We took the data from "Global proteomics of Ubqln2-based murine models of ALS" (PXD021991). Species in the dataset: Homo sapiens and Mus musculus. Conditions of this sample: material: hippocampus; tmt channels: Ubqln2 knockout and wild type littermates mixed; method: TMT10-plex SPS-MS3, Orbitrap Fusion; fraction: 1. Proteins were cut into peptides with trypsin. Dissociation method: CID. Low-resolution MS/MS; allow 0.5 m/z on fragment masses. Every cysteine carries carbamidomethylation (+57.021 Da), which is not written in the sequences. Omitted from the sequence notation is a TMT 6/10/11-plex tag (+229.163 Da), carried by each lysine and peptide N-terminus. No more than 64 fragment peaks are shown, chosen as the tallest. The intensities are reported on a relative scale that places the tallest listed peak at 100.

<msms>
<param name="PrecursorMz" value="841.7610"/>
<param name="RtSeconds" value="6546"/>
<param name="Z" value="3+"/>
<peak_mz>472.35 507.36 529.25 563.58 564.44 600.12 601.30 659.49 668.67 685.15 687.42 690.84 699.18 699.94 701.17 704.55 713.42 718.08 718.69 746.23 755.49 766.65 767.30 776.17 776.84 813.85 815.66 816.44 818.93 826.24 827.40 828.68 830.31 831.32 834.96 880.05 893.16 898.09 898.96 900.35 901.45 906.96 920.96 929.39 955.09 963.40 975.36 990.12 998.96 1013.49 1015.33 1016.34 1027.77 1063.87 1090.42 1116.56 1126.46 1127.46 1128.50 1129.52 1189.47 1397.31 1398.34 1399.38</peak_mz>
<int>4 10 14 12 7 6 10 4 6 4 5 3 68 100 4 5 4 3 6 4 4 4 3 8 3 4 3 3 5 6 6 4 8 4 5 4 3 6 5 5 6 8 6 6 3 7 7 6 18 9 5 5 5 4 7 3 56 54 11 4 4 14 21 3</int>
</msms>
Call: EELPSDLLPPTSSPMPSPM(ox)PR
Probability correct: 75%
Not ruled out: EELPSDLLPPTSSPM(ox)PSPMPR (15%)
Neutral mass: 2522.261 Da
Assignments under the best match:
507.36 → b7^2
563.58 → b8^2
601.30 → b3
699.18 → y13^2
767.30 → b5-18
900.35 → b6
1013.49 → b7
1015.33 → y9
1126.46 → b8 or b19^2
1397.31 → y13